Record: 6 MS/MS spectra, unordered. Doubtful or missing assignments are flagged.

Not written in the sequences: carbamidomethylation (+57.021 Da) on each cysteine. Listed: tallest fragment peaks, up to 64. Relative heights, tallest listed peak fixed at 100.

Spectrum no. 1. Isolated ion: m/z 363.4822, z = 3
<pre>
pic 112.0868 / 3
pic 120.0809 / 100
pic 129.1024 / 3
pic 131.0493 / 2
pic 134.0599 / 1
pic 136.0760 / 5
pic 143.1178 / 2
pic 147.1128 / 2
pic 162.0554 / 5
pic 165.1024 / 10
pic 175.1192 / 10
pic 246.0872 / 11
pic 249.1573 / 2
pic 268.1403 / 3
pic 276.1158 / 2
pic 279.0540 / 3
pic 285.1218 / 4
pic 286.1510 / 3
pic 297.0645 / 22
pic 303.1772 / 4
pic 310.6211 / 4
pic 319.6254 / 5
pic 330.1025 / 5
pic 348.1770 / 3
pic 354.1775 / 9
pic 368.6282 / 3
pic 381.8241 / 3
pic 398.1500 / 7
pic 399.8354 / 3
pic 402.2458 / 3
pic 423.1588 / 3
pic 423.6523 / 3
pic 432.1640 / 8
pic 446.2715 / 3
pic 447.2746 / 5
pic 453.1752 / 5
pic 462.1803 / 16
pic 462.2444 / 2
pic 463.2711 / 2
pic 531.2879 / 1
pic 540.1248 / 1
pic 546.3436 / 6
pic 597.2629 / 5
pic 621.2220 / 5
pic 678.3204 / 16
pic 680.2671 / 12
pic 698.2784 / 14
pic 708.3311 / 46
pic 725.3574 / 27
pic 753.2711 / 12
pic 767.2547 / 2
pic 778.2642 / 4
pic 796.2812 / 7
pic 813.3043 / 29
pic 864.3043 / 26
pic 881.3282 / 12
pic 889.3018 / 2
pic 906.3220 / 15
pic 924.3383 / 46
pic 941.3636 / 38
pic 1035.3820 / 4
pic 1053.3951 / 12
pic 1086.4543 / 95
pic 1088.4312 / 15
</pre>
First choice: FQDEEVQR with a calcium ion in place of two protons (+37.947 Da) (unlocalised)
Match confidence: high, 90%
Alternative assignments: none
Fragment matches:
<pre>
pic 112.0868 / 3 [R-NH3 immonium]
pic 120.0809 / 100 [F immonium]
pic 129.1024 / 3 [?]
pic 131.0493 / 2 [?]
pic 134.0599 / 1 [?]
pic 136.0760 / 5 [?]
pic 143.1178 / 2 [?]
pic 147.1128 / 2 [?]
pic 162.0554 / 5 [?]
pic 165.1024 / 10 [?]
pic 175.1192 / 10 [y1]
pic 246.0872 / 11 [?]
pic 249.1573 / 2 [?]
pic 268.1403 / 3 [?]
pic 276.1158 / 2 [?]
pic 279.0540 / 3 [?]
pic 285.1218 / 4 [?]
pic 286.1510 / 3 [y2-NH3]
pic 297.0645 / 22 [?]
pic 303.1772 / 4 [y2]
pic 310.6211 / 4 [?]
pic 319.6254 / 5 [?]
pic 330.1025 / 5 [?]
pic 348.1770 / 3 [?]
pic 354.1775 / 9 [?]
pic 368.6282 / 3 [?]
pic 381.8241 / 3 [?]
pic 398.1500 / 7 [y6-H2O²⁺]
pic 399.8354 / 3 [?]
pic 402.2458 / 3 [y3]
pic 423.1588 / 3 [?]
pic 423.6523 / 3 [?]
pic 432.1640 / 8 [?]
pic 446.2715 / 3 [?]
pic 447.2746 / 5 [?]
pic 453.1752 / 5 [?]
pic 462.1803 / 16 [y7-H2O²⁺]
pic 462.2444 / 2 [?]
pic 463.2711 / 2 [?]
pic 531.2879 / 1 [y4]
pic 540.1248 / 1 [internal QDE[Cation:Ca]E]
pic 546.3436 / 6 [?]
pic 597.2629 / 5 [?]
pic 621.2220 / 5 [?]
pic 678.3204 / 16 [?]
pic 680.2671 / 12 [y5-H2O]
pic 698.2784 / 14 [y5]
pic 708.3311 / 46 [?]
pic 725.3574 / 27 [?]
pic 753.2711 / 12 [?]
pic 767.2547 / 2 [?]
pic 778.2642 / 4 [?]
pic 796.2812 / 7 [y6-NH3]
pic 813.3043 / 29 [y6]
pic 864.3043 / 26 [?]
pic 881.3282 / 12 [?]
pic 889.3018 / 2 [?]
pic 906.3220 / 15 [?]
pic 924.3383 / 46 [y7-NH3]
pic 941.3636 / 38 [y7]
pic 1035.3820 / 4 [?]
pic 1053.3951 / 12 [?]
pic 1086.4543 / 95 [?]
pic 1088.4312 / 15 [precursor]
</pre>

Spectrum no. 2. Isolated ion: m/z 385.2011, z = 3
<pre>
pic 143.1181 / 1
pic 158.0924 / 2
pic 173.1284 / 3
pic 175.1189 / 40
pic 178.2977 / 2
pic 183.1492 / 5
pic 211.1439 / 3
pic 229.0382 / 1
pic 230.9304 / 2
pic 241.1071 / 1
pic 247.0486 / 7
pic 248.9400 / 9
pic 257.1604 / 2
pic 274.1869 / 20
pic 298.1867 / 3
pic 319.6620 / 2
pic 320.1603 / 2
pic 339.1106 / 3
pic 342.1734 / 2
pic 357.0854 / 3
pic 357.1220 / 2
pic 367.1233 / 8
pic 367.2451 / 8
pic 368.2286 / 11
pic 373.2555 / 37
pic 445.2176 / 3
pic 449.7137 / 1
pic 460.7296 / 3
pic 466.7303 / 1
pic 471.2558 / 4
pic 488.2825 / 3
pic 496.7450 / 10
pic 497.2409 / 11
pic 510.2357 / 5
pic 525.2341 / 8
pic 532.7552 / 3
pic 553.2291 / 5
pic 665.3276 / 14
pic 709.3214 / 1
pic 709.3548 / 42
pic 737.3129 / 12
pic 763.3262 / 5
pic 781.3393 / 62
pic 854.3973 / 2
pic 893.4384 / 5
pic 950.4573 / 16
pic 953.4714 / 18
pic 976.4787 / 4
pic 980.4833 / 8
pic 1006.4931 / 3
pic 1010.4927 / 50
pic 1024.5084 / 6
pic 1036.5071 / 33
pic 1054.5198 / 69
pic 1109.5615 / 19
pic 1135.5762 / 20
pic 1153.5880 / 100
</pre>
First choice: VTVQSLDVVR and a calcium ion in place of two protons (+37.947 Da), position not fixed by the fragments
Match confidence: high, 90%
Alternative assignments: none
Fragment matches:
<pre>
pic 143.1181 / 1 [?]
pic 158.0924 / 2 [y1-NH3]
pic 173.1284 / 3 [a2]
pic 175.1189 / 40 [y1]
pic 178.2977 / 2 [?]
pic 183.1492 / 5 [?]
pic 211.1439 / 3 [?]
pic 229.0382 / 1 [?]
pic 230.9304 / 2 [?]
pic 241.1071 / 1 [?]
pic 247.0486 / 7 [?]
pic 248.9400 / 9 [?]
pic 257.1604 / 2 [y2-NH3]
pic 274.1869 / 20 [y2]
pic 298.1867 / 3 [?]
pic 319.6620 / 2 [?]
pic 320.1603 / 2 [y5²⁺]
pic 339.1106 / 3 [?]
pic 342.1734 / 2 [?]
pic 357.0854 / 3 [?]
pic 357.1220 / 2 [?]
pic 367.1233 / 8 [?]
pic 367.2451 / 8 [?]
pic 368.2286 / 11 [?]
pic 373.2555 / 37 [y3]
pic 445.2176 / 3 [?]
pic 449.7137 / 1 [?]
pic 460.7296 / 3 [?]
pic 466.7303 / 1 [?]
pic 471.2558 / 4 [?]
pic 488.2825 / 3 [?]
pic 496.7450 / 10 [?]
pic 497.2409 / 11 [?]
pic 510.2357 / 5 [?]
pic 525.2341 / 8 [?]
pic 532.7552 / 3 [?]
pic 553.2291 / 5 [?]
pic 665.3276 / 14 [?]
pic 709.3214 / 1 [y6-NH3]
pic 709.3548 / 42 [?]
pic 737.3129 / 12 [?]
pic 763.3262 / 5 [b7-H2O]
pic 781.3393 / 62 [b7]
pic 854.3973 / 2 [y7]
pic 893.4384 / 5 [?]
pic 950.4573 / 16 [?]
pic 953.4714 / 18 [y8]
pic 976.4787 / 4 [?]
pic 980.4833 / 8 [?]
pic 1006.4931 / 3 [?]
pic 1010.4927 / 50 [?]
pic 1024.5084 / 6 [?]
pic 1036.5071 / 33 [y9-H2O]
pic 1054.5198 / 69 [y9]
pic 1109.5615 / 19 [?]
pic 1135.5762 / 20 [?]
pic 1153.5880 / 100 [precursor]
</pre>

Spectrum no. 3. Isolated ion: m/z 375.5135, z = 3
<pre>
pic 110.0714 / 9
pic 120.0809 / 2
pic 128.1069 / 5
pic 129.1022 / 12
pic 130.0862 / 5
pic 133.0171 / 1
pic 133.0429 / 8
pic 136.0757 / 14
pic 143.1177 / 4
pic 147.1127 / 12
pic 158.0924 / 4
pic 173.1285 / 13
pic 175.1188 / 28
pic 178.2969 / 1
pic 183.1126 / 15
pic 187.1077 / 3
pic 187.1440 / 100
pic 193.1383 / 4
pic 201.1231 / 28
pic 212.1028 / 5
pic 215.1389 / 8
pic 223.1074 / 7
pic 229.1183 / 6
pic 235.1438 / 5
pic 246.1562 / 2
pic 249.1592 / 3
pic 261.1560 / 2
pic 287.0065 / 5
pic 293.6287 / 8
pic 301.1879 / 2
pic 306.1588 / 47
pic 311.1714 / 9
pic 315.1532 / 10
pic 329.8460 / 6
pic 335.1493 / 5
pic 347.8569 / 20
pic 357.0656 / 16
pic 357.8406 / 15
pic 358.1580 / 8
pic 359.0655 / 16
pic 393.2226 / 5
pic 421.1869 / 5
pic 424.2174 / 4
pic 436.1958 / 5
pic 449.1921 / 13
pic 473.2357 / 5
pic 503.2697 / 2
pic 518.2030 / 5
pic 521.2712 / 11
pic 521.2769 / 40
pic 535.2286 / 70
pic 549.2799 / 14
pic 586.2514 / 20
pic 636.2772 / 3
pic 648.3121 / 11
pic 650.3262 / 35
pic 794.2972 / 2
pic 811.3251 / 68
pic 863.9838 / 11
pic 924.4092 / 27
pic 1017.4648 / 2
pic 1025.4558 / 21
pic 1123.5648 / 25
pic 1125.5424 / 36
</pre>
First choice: VTIN[Ammonia-loss]GAHNCR
Match confidence: moderate, 70%
Alternative assignments: none
Fragment matches:
<pre>
pic 110.0714 / 9 [H immonium]
pic 120.0809 / 2 [?]
pic 128.1069 / 5 [?]
pic 129.1022 / 12 [?]
pic 130.0862 / 5 [?]
pic 133.0171 / 1 [?]
pic 133.0429 / 8 [C(cam) immonium]
pic 136.0757 / 14 [?]
pic 143.1177 / 4 [?]
pic 147.1127 / 12 [?]
pic 158.0924 / 4 [y1-NH3]
pic 173.1285 / 13 [a2]
pic 175.1188 / 28 [y1]
pic 178.2969 / 1 [?]
pic 183.1126 / 15 [b2-H2O]
pic 187.1077 / 3 [?]
pic 187.1440 / 100 [?]
pic 193.1383 / 4 [?]
pic 201.1231 / 28 [b2]
pic 212.1028 / 5 [?]
pic 215.1389 / 8 [?]
pic 223.1074 / 7 [?]
pic 229.1183 / 6 [?]
pic 235.1438 / 5 [?]
pic 246.1562 / 2 [?]
pic 249.1592 / 3 [?]
pic 261.1560 / 2 [?]
pic 287.0065 / 5 [?]
pic 293.6287 / 8 [y4²⁺]
pic 301.1879 / 2 [?]
pic 306.1588 / 47 [?]
pic 311.1714 / 9 [?]
pic 315.1532 / 10 [?]
pic 329.8460 / 6 [?]
pic 335.1493 / 5 [y2]
pic 347.8569 / 20 [?]
pic 357.0656 / 16 [?]
pic 357.8406 / 15 [?]
pic 358.1580 / 8 [?]
pic 359.0655 / 16 [?]
pic 393.2226 / 5 [?]
pic 421.1869 / 5 [?]
pic 424.2174 / 4 [?]
pic 436.1958 / 5 [?]
pic 449.1921 / 13 [y3]
pic 473.2357 / 5 [?]
pic 503.2697 / 2 [?]
pic 518.2030 / 5 [?]
pic 521.2712 / 11 [b6-H2O]
pic 521.2769 / 40 [?]
pic 535.2286 / 70 [?]
pic 549.2799 / 14 [?]
pic 586.2514 / 20 [y4]
pic 636.2772 / 3 [?]
pic 648.3121 / 11 [?]
pic 650.3262 / 35 [?]
pic 794.2972 / 2 [y7-NH3]
pic 811.3251 / 68 [y7]
pic 863.9838 / 11 [?]
pic 924.4092 / 27 [y8]
pic 1017.4648 / 2 [?]
pic 1025.4558 / 21 [y9]
pic 1123.5648 / 25 [?]
pic 1125.5424 / 36 [?]
</pre>

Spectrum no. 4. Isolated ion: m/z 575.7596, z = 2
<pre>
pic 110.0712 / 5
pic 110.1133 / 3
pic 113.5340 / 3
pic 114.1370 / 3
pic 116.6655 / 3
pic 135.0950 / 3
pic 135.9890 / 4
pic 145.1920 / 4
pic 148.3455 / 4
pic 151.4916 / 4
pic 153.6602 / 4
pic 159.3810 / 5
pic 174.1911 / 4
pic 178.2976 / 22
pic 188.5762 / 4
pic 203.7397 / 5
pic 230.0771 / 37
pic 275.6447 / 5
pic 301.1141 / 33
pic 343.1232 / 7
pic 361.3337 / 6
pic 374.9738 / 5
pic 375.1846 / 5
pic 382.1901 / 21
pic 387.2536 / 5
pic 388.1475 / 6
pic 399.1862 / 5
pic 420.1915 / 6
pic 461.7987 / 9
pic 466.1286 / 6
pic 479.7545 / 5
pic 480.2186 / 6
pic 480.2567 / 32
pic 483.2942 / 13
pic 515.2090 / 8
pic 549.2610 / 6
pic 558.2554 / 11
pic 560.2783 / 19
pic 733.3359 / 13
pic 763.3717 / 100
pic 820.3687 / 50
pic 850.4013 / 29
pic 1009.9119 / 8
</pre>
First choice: NN[Deamidated]ASPADPQVH
Match confidence: very low, 35%
Alternative assignments: N[Deamidated]NASPADPQVH - very low, 25%
Fragment matches (top candidate):
<pre>
pic 110.0712 / 5 [H immonium]
pic 110.1133 / 3 [?]
pic 113.5340 / 3 [?]
pic 114.1370 / 3 [?]
pic 116.6655 / 3 [?]
pic 135.0950 / 3 [?]
pic 135.9890 / 4 [?]
pic 145.1920 / 4 [?]
pic 148.3455 / 4 [?]
pic 151.4916 / 4 [?]
pic 153.6602 / 4 [?]
pic 159.3810 / 5 [?]
pic 174.1911 / 4 [?]
pic 178.2976 / 22 [?]
pic 188.5762 / 4 [?]
pic 203.7397 / 5 [?]
pic 230.0771 / 37 [b2]
pic 275.6447 / 5 [?]
pic 301.1141 / 33 [b3]
pic 343.1232 / 7 [?]
pic 361.3337 / 6 [?]
pic 374.9738 / 5 [?]
pic 375.1846 / 5 [?]
pic 382.1901 / 21 [y7²⁺]
pic 387.2536 / 5 [?]
pic 388.1475 / 6 [b4]
pic 399.1862 / 5 [?]
pic 420.1915 / 6 [?]
pic 461.7987 / 9 [?]
pic 466.1286 / 6 [?]
pic 479.7545 / 5 [?]
pic 480.2186 / 6 [?]
pic 480.2567 / 32 [y4]
pic 483.2942 / 13 [?]
pic 515.2090 / 8 [?]
pic 549.2610 / 6 [?]
pic 558.2554 / 11 [?]
pic 560.2783 / 19 [?]
pic 733.3359 / 13 [?]
pic 763.3717 / 100 [y7]
pic 820.3687 / 50 [?]
pic 850.4013 / 29 [y8]
pic 1009.9119 / 8 [?]
</pre>

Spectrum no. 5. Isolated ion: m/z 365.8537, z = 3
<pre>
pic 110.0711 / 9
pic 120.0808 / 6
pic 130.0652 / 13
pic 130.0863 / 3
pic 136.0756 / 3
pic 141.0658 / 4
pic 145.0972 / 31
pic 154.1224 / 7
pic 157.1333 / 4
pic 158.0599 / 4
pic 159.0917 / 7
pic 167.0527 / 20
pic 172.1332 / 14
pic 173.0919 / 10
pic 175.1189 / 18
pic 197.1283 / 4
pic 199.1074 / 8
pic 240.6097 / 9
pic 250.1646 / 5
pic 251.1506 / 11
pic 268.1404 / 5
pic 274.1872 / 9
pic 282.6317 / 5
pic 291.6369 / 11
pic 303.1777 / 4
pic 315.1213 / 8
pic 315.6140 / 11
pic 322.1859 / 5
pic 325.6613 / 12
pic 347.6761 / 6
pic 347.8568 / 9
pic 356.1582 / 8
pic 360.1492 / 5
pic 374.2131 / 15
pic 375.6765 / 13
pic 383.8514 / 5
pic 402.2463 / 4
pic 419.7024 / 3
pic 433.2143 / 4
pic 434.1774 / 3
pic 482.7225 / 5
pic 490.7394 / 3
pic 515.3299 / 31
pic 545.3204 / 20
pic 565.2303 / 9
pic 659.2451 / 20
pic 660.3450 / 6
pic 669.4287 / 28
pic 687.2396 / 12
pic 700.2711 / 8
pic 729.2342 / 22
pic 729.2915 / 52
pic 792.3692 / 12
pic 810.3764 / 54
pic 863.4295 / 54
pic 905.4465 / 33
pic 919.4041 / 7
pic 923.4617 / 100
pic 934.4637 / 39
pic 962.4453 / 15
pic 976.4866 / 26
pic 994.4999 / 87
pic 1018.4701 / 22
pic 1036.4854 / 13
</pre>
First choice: TAIVEGLAQR with a calcium ion in place of two protons (+37.947 Da) (unlocalised)
Match confidence: high, 90%
Alternative assignments: none
Fragment matches:
<pre>
pic 110.0711 / 9 [?]
pic 120.0808 / 6 [?]
pic 130.0652 / 13 [?]
pic 130.0863 / 3 [?]
pic 136.0756 / 3 [?]
pic 141.0658 / 4 [?]
pic 145.0972 / 31 [a2]
pic 154.1224 / 7 [?]
pic 157.1333 / 4 [?]
pic 158.0599 / 4 [?]
pic 159.0917 / 7 [?]
pic 167.0527 / 20 [?]
pic 172.1332 / 14 [?]
pic 173.0919 / 10 [b2]
pic 175.1189 / 18 [y1]
pic 197.1283 / 4 [?]
pic 199.1074 / 8 [?]
pic 240.6097 / 9 [?]
pic 250.1646 / 5 [?]
pic 251.1506 / 11 [?]
pic 268.1404 / 5 [?]
pic 274.1872 / 9 [?]
pic 282.6317 / 5 [?]
pic 291.6369 / 11 [?]
pic 303.1777 / 4 [y2]
pic 315.1213 / 8 [?]
pic 315.6140 / 11 [?]
pic 322.1859 / 5 [?]
pic 325.6613 / 12 [?]
pic 347.6761 / 6 [?]
pic 347.8568 / 9 [?]
pic 356.1582 / 8 [y6²⁺]
pic 360.1492 / 5 [?]
pic 374.2131 / 15 [y3]
pic 375.6765 / 13 [?]
pic 383.8514 / 5 [?]
pic 402.2463 / 4 [?]
pic 419.7024 / 3 [?]
pic 433.2143 / 4 [?]
pic 434.1774 / 3 [?]
pic 482.7225 / 5 [?]
pic 490.7394 / 3 [?]
pic 515.3299 / 31 [?]
pic 545.3204 / 20 [?]
pic 565.2303 / 9 [?]
pic 659.2451 / 20 [?]
pic 660.3450 / 6 [?]
pic 669.4287 / 28 [?]
pic 687.2396 / 12 [?]
pic 700.2711 / 8 [?]
pic 729.2342 / 22 [?]
pic 729.2915 / 52 [?]
pic 792.3692 / 12 [y7-H2O]
pic 810.3764 / 54 [y7]
pic 863.4295 / 54 [?]
pic 905.4465 / 33 [y8-H2O]
pic 919.4041 / 7 [?]
pic 923.4617 / 100 [y8]
pic 934.4637 / 39 [?]
pic 962.4453 / 15 [?]
pic 976.4866 / 26 [y9-H2O]
pic 994.4999 / 87 [y9]
pic 1018.4701 / 22 [?]
pic 1036.4854 / 13 [?]
</pre>

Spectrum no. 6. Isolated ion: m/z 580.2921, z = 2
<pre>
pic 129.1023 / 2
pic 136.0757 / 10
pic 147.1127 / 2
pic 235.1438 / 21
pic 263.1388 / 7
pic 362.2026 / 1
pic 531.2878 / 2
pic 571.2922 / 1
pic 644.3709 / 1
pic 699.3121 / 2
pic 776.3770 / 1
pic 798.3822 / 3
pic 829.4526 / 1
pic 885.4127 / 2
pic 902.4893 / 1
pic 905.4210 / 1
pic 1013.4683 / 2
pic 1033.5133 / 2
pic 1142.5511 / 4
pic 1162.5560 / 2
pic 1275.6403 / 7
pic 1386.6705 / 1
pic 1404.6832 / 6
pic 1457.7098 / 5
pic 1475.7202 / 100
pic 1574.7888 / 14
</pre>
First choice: M[Oxidation]QE[Dehydrated]LAQVSQK
Match confidence: very low, 25%
Alternative assignments: none
Fragment matches:
<pre>
pic 129.1023 / 2 [y1-H2O]
pic 136.0757 / 10 [?]
pic 147.1127 / 2 [y1]
pic 235.1438 / 21 [?]
pic 263.1388 / 7 [?]
pic 362.2026 / 1 [y3]
pic 531.2878 / 2 [?]
pic 571.2922 / 1 [precursor-H2O²⁺]
pic 644.3709 / 1 [?]
pic 699.3121 / 2 [b6]
pic 776.3770 / 1 [?]
pic 798.3822 / 3 [b7]
pic 829.4526 / 1 [?]
pic 885.4127 / 2 [b8]
pic 902.4893 / 1 [?]
pic 905.4210 / 1 [?]
pic 1013.4683 / 2 [b9]
pic 1033.5133 / 2 [?]
pic 1142.5511 / 4 [?]
pic 1162.5560 / 2 [?]
pic 1275.6403 / 7 [?]
pic 1386.6705 / 1 [?]
pic 1404.6832 / 6 [?]
pic 1457.7098 / 5 [?]
pic 1475.7202 / 100 [?]
pic 1574.7888 / 14 [?]
</pre>

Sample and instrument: Proteolysis was carried out with trypsin. What were the spectra measured on? Orbitrap Fusion Lumos. These are deconvoluted peaks, so an ion of higher charge, the precursor included, can appear at its 1+ m/z.